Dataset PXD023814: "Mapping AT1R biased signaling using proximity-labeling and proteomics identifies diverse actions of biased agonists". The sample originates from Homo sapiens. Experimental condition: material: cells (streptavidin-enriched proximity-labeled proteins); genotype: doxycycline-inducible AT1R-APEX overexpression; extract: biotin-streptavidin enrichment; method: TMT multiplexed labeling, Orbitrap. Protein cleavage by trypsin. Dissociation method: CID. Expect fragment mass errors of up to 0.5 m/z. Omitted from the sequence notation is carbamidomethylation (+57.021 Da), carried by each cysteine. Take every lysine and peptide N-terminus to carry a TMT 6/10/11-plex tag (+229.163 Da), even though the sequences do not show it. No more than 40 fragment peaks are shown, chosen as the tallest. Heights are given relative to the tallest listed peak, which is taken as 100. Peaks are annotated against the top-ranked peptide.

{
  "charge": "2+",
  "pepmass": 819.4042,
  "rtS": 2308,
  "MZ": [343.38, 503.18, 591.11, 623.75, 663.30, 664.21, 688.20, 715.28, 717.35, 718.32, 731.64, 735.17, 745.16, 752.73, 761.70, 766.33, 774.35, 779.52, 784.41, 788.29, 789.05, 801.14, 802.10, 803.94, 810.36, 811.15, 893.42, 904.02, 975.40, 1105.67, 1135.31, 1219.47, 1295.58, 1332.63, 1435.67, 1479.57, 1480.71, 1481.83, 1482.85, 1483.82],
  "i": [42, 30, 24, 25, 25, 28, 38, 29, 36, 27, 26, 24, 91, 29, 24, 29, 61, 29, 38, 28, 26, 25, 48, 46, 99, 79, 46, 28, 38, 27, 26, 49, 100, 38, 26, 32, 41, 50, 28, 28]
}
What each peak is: y6 779.52, y7 +N 893.42, y9 +LE 1135.31, y10 +C 1295.58, b1 +I 343.38, b2 +C 503.18, b4 +LE 745.16, b8 1219.47, b9 +I 1332.63, a10 1435.67, precursor-18(2+) 810.36
Candidate sequences:
* ICLENCAEIMR | very strong, 99%
PTMs: only the fixed ones
Theoretical neutral mass: 1636.7938 Da
Error: +0.0 ppm
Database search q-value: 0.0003
From protein: Kelch-like protein 15 (KLHL15, Q96M94)
Residues: 128-138
Protein's organism: Homo sapiens
Precursor neutral mass: 1636.794 Da
Residues the ladder does not order: L3-E4, C6-E8, M10-R11